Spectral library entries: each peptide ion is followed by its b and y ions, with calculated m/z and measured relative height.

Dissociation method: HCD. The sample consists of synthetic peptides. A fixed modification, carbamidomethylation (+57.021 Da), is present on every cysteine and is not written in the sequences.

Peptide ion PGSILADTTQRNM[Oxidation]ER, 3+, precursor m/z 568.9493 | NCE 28
155.081	17	b2
175.119	4	y1
242.114	17	b3
355.198	11	b4
468.282	6	b5
526.251	30	y8++
583.765	13	y9++
619.283	51	y10++
654.346	4	b7
675.825	79	y11++
732.367	21	y12++
775.883	53	y13++
804.394	100	y14++

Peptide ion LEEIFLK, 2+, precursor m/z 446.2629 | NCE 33
147.113	51	y1
243.134	99	b2
260.197	71	y2
372.177	64	b3
407.265	83	y3
485.261	5	b4
520.349	37	y4
649.392	100	y5
778.435	99	y6

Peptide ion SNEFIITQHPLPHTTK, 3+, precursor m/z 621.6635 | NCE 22
147.113	6	y1
202.082	26	b2
248.160	3	y2
331.125	23	b3
465.761	7	y8++
478.193	12	b4
529.791	4	y9++
580.315	41	y10++
583.320	35	y5
591.277	5	b5
636.857	100	y11++
693.399	97	y12++
766.933	89	y13++
793.457	13	y7
831.454	76	y14++
858.939	9	b15++

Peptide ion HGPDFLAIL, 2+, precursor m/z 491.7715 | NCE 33
132.102	25	y1
195.088	3	b2
245.186	15	y2
334.164	4	b6++
407.167	7	b4
554.236	41	b5
667.320	50	b6
738.357	100	b7
851.441	13	b8

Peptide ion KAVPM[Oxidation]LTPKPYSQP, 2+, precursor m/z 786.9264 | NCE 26
116.071	12	y1
200.139	6	b2
244.129	5	y2
299.208	98	b3
331.161	5	y3
396.261	3	b4
543.296	4	b5
591.277	23	y5
621.849	4	b11++
637.826	67	y11++
656.380	17	b6
687.360	14	y12++
729.395	100	b13++
757.428	35	b7
816.425	21	y7
854.480	3	b8
917.473	10	y8
982.575	23	b9
1030.557	6	y9
1242.692	5	b11
1274.645	50	y11
1329.724	5	b12
1373.713	3	y12

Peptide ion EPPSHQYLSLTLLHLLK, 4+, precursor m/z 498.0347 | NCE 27
147.113	14	y1
187.144	6	y3++
255.674	3	y4++
260.197	7	y2
312.216	4	y5++
317.551	1	y8+++
368.758	7	y6++
373.281	9	y3
384.257	2	y10+++
411.187	6	b4
419.281	31	y7++
475.823	14	y8++
510.340	37	y4
519.340	51	y9++
526.984	12	y13+++
555.994	28	y14+++
575.882	15	y10++
588.345	100	y15+++
620.696	1	y16+++
623.424	40	y5
657.413	5	y11++
721.443	5	y12++
736.508	31	y6
789.972	4	y13++
833.488	3	y14++
837.556	53	y7
950.640	7	y8
1037.672	12	y9
1150.756	2	y10

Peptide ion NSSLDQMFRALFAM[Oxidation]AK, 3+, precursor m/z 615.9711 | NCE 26
147.113	4	y1
202.082	31	b2
289.114	2	b3
436.222	3	y4
462.260	5	y8++
535.794	10	y9++
575.769	1	b10++
583.291	14	y5
601.315	10	y10++
665.344	19	y11++
696.375	2	y6
722.857	63	y12++
767.412	8	y7
779.399	58	y13++
822.915	100	y14++
866.431	26	y15++

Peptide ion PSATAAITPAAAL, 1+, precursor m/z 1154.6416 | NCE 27
185.092	1	b2
256.129	5	b3
274.176	1	y3
357.177	13	b4
428.214	13	b5
442.266	38	y5
499.251	71	b6
543.314	36	y6
612.335	59	b7
656.398	5	y7
713.383	100	b8
727.435	4	y8
798.472	2	y9
810.436	5	b9
881.473	13	b10
952.510	25	b11
1023.547	21	b12

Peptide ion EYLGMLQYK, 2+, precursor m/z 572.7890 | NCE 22
147.113	6	y1
293.113	30	b2
310.176	16	y2
406.197	6	b3
426.736	37	y7++
438.235	15	y3
463.219	1	b4
508.268	3	y8++
551.319	50	y4
594.259	2	b5
682.359	17	y5
707.343	1	b6
739.381	100	y6
852.465	44	y7
1015.528	1	y8

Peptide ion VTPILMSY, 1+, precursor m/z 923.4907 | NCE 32
182.081	17	y1
201.123	37	b2
269.113	84	y2
298.176	41	b3
411.260	95	b4
513.238	16	y4
524.344	93	b5
655.385	35	b6
723.375	100	y6

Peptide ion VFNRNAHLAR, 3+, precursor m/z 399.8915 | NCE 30
175.119	15	y1
246.156	9	y2
248.653	7	y4++
284.172	2	y5++
359.240	22	y3
361.187	1	b3
419.244	2	y7++
420.217	2	b7++
476.265	37	y8++
476.759	17	b8++
496.299	9	y4
517.288	2	b4
549.799	100	y9++
567.336	3	y5
631.331	5	b5
681.379	4	y6
702.368	8	b6

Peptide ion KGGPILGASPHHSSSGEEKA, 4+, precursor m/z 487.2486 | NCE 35
186.124	1	b2
218.150	13	y2
243.145	7	b3
283.687	3	b6++
312.197	3	b7++
340.198	19	b4
347.193	7	y3
389.179	4	y11+++
418.190	4	y12+++
453.282	100	b5
460.876	2	y14+++
466.209	3	y9++
498.571	2	y15+++
533.257	3	y5
534.739	14	y10++
566.366	6	b6
583.265	25	y11++
620.289	3	y6
623.388	10	b7
626.781	11	y12++
662.300	6	y13++
690.811	50	y14++
694.425	4	b8
707.321	3	y7
747.353	9	y15++
794.353	6	y8
931.412	7	y9